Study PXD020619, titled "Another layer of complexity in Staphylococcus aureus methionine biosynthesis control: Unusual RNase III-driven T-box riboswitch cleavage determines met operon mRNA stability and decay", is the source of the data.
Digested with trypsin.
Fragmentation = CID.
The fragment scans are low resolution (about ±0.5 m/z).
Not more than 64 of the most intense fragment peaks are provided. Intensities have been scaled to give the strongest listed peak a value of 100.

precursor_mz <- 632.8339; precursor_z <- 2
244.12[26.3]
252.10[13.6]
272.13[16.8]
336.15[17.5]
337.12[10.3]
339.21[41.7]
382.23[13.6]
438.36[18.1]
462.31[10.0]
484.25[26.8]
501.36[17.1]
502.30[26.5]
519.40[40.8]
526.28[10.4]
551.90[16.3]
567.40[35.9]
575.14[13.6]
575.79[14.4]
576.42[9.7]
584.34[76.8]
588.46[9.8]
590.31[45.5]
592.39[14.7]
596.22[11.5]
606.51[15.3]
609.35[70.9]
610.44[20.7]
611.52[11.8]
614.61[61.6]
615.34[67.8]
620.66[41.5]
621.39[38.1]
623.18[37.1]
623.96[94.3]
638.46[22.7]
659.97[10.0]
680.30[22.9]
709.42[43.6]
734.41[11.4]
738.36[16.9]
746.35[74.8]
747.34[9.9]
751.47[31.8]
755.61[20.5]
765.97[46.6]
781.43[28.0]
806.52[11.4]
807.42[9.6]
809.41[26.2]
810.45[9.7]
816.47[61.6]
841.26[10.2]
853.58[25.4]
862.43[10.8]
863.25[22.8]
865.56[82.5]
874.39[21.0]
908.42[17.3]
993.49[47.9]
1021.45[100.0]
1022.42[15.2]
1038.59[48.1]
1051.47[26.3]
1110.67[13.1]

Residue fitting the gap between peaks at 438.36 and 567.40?
The gap is 129.04, which matches glutamate (E), residue mass 129.04.

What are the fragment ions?
y10 1021.45
p-H2O^2 623.96
y8 865.56
b6-H2O 609.35
y3 339.21
y5 567.40
y7 751.47
b2 244.12
b8-H2O 809.41
b7-H2O 680.30
y6 638.46
b6-H2O 13C 610.44
y4 438.36
b9-H2O 908.42
y10 13C 1022.42
y2 252.10
b4-H2O 382.23
b11 1110.67
y7-NH3 734.41
b8-H2O 13C 810.45

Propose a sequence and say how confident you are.
1) ENGVNLAEVSPK(+8) (99%)